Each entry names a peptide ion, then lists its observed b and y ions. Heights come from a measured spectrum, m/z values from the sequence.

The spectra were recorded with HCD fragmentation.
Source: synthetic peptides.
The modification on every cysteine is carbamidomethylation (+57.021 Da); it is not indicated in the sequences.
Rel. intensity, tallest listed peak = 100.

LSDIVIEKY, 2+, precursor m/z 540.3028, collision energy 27
182.081 17 y1+
201.123 61 b2+
310.176 42 y2+
316.150 76 b3+
429.234 25 b4+
439.219 31 y3+
528.303 28 b5+
552.303 61 y4+
641.387 7 b6+
651.371 96 y5+
764.455 30 y6+
770.429 5 b7+
879.482 100 y7+
898.524 3 b8+
966.514 98 y8+

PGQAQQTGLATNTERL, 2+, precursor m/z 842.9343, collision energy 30
155.081 11 b2+
283.140 100 b3+
288.203 18 y2+
354.177 55 b4+
417.246 8 y3+
482.236 34 b5+
518.293 13 y4+
610.294 21 b6+
632.336 21 y5+
711.342 13 b7+
733.384 37 y6+
765.897 3 y14++
768.363 5 b8+
777.387 13 b15++
794.408 5 y15++
804.421 58 y7+
881.448 11 b9+
917.505 18 y8+
952.485 8 b10+
974.527 76 y9+
1075.574 89 y10+
1203.633 66 y11+
1331.691 42 y12+
1402.729 37 y13+
1587.808 5 y15+

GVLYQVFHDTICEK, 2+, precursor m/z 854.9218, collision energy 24
147.113 15 y1+
157.097 8 b2+
270.181 50 b3+
276.155 16 y2+
433.245 17 b4+
436.186 52 y3+
525.240 2 y8++
549.270 10 y4+
561.303 13 b5+
574.774 3 y9++
580.790 3 b10++
638.803 21 y10++
650.318 27 y5+
660.372 25 b6+
717.348 3 b12++
720.335 82 y11++
765.345 32 y6+
776.877 82 y12++
781.869 2 b13++
807.440 10 b7+
826.411 4 y13++
902.404 58 y7+
944.499 17 b8+
1049.472 100 y8+
1059.526 18 b9+
1148.541 57 y9+
1160.573 13 b10+
1273.658 28 b11+
1276.599 39 y10+
1433.688 13 b12+
1439.662 22 y11+
1552.746 6 y12+
1562.731 17 b13+

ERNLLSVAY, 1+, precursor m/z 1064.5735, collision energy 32
182.081 3 y1+
253.118 9 y2+
286.151 35 b2+
400.194 31 b3+
513.278 22 b4+
626.362 23 b5+
713.394 27 b6+
812.462 26 b7+
883.500 58 b8+
935.531 100 y8+

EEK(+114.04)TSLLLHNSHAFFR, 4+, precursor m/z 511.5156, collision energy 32
175.119 7 y1+
259.092 3 b2+
270.650 1 y4++
322.187 9 y2+
339.167 15 y8+++
376.861 8 y9+++
382.696 2 y6++
414.556 7 y10+++
439.717 14 y7++
469.256 25 y3+
481.261 5 y12+++
501.230 3 b3+
508.246 100 y8++
514.944 5 y13+++
540.293 31 y4+
564.789 57 y9++
595.657 2 y14+++
621.331 35 y10++
638.671 1 y15+++
677.352 9 y5+
677.873 10 y11++
721.389 11 y12++
764.384 17 y6+
771.912 6 y13++
802.394 2 b6+
878.427 30 y7+
915.478 1 b7+
1015.486 6 y8+
1128.570 2 y9+

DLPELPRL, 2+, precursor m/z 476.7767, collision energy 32
132.102 3 y1+
229.118 6 b2+
288.203 2 y2+
362.721 100 y6++
385.256 26 y3+
498.340 53 y4+
627.382 55 y5+
724.435 79 y6+

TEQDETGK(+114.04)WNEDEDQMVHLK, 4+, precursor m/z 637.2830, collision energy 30
147.113 29 y1+
231.098 100 b2+
260.197 29 y2+
314.186 3 y5++
359.156 16 b3+
378.215 8 y6++
397.256 70 y3+
435.729 12 y7++
474.183 13 b4+
496.324 44 y4+
500.250 10 y8++
557.763 15 y9++
603.226 12 b5+
622.285 13 y10++
627.365 57 y5+
648.635 10 y15+++
679.306 31 y11++
704.273 6 b6+
755.423 20 y6+
772.346 41 y12++
772.678 6 y18+++
870.450 44 y7+
893.415 10 y13++
921.926 26 y14++
972.449 15 y15++
999.493 27 y8+
1003.433 8 b8+
1094.484 11 y17++
1114.520 32 y9+
1243.562 17 y10+
1357.605 10 y11+

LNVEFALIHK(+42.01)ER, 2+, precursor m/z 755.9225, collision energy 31
175.119 22 y1+
228.134 100 b2+
327.203 24 b3+
456.245 8 b4+
474.267 22 y3+
528.303 14 y8++
592.825 9 y9++
611.326 63 y4+
642.359 17 y10++
674.351 8 b6+
699.380 20 y11++
724.410 70 y5+
787.435 7 b7+
837.494 60 y6+
908.531 81 y7+
1037.578 6 b9+
1055.600 91 y8+
1184.642 91 y9+
1283.711 21 y10+